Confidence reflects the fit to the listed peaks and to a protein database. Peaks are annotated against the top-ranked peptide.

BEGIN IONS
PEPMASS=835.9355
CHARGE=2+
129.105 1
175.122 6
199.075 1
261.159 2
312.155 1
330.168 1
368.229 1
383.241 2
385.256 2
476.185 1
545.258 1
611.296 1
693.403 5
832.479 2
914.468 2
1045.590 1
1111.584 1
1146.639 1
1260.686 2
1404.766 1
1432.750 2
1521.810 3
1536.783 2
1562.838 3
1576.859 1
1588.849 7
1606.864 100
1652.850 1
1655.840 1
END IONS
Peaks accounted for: 175.12 = y1; 385.26 = y3; 330.17 = b3; 545.26 = b5; 914.47 = b8; 368.23 = y3-NH3; 693.40 = y6-CH4SO; 199.08 = b2-H2O; 312.16 = b3-H2O; 1432.75 = b13-CH4SO
Best hit: (ac)-SSLNTNVRPQM(ox)PLR, probability 90%
Formula: C69H119N23O23S; Theoretical neutral mass: 1669.8570 Da; Matched intensity: 15%; Organism: Spodoptera frugiperda; Precursor neutral mass: 1669.856 Da; Stretches of unproven order: S1-L3, N4-T5, N6-R8, P9-M11, P12-L13

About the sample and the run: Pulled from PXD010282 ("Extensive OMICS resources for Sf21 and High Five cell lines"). Species listed for the study: Spodoptera frugiperda and Trichoplusia ni. Experimental condition: strain: Sf21; material: cells; extract: tryptic peptides, high pH reversed-phase prefractionated; method: MaxQuant Andromeda peak list, HCD FTMS. Proteolytic enzyme: trypsin. Fragment m/z values are singly charged equivalents where a charge could be assigned, and as recorded otherwise.